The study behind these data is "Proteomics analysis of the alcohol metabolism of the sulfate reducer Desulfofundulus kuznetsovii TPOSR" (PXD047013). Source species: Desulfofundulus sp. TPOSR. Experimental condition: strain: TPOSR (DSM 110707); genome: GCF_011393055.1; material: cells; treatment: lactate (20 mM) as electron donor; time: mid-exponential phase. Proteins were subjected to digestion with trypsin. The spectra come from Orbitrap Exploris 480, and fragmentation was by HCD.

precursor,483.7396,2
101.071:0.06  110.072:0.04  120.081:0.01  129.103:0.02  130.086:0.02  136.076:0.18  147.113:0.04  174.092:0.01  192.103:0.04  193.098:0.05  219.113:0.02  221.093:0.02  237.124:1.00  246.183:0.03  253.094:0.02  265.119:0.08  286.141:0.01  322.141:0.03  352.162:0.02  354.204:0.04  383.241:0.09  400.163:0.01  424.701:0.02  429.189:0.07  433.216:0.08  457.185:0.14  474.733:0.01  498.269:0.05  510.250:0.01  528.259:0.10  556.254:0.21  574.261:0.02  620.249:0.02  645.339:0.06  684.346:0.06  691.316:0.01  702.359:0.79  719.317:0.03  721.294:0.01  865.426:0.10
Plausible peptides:
  TYGFDHVK (0.99)
Calculated mass: 965.4607 Da | Intensity explained: 82% | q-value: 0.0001 | Source protein: Thymidylate synthase (SAMN02745219_02458, A0A1M6IZ61) | Location: 132-139 | Precursor neutral mass: 965.465 Da | Order not fixed by the main ion series: none
Ion assignments: 147.113: y1, 246.183: y2, 383.241: y3, 498.269: y4, 645.339: y5, 702.359: y6, 865.426: y7, 433.216: y7++, 265.119: b2, 322.141: b3, 721.294: b6, 129.103: y1-H2O, 130.086: y1-NH3, 684.346: y6-H2O, 424.701: y7-NH3++, 237.124: a2, 474.733: p-H2O++, 193.098: internal YG-CO, 221.093: internal YG, 253.094: internal DH, 352.162: internal DHV, 400.163: internal FDH, 457.185: internal GFDH, 110.072: imm(H), 120.081: imm(F), 136.076: imm(Y)